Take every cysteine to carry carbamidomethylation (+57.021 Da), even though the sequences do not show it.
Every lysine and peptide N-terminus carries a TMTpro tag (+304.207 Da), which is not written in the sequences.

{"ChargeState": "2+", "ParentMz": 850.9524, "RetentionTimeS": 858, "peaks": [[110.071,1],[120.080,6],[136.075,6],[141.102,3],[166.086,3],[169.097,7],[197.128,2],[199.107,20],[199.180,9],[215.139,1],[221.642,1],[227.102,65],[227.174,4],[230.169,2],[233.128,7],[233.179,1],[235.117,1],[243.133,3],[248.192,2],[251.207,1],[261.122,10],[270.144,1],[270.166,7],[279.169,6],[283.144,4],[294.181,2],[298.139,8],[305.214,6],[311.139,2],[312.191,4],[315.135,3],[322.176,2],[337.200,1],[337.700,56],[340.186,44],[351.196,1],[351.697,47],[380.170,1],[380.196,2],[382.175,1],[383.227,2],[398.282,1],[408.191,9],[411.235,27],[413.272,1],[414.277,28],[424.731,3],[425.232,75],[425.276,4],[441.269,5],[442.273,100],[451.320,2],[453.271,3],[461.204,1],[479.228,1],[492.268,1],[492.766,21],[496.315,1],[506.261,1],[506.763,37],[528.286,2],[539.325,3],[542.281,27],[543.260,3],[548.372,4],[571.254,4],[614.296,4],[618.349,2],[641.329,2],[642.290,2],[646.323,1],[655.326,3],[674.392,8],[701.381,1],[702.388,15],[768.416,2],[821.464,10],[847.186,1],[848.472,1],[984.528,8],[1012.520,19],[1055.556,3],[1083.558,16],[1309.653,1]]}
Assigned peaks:
166.086 → y1
279.169 → y2
618.349 → y5
442.273 → b1
539.325 → b2
702.388 → b3
1012.520 → b5
506.763 → b5++
1083.558 → b6
542.281 → b6++
1309.653 → b8
655.326 → b8++
768.416 → b10++
646.323 → b8-H2O++
414.277 → a1
674.392 → a3
984.528 → a5
1055.556 → a6
298.139 → int APE
322.176 → int PEL-H2O
340.186 → int PEL
382.175 → int FYA
408.191 → int PYF
453.271 → int PELL
461.204 → int YAPE
479.228 → int FYAP
571.254 → int PYFY
642.290 → int PYFYA
110.071 → immonium H
120.080 → immonium F
136.075 → immonium Y
305.214 → tag ion
Interpretation: HPYFYAPELLF - 0.99
Formula: C80[13C]7H118N14[15N]2O19
Monoisotopic mass: 1699.8935 Da
Mass error: -1.9 ppm
Intensity explained: 46%
Bond coverage: 8 of 10
Observed mass: 1699.890 Da
Order taken from the database: F4-Y5, P7-E8

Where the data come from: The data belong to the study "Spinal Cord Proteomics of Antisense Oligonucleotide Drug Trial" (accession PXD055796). The sample was prepared from Homo sapiens. Sample details: run type: fraction series; material: spinal cord tissue; extract: high-pH reversed-phase peptide fraction; fraction: 05. Enzyme used for proteolysis: trypsin. Measured on Orbitrap Astral (HCD).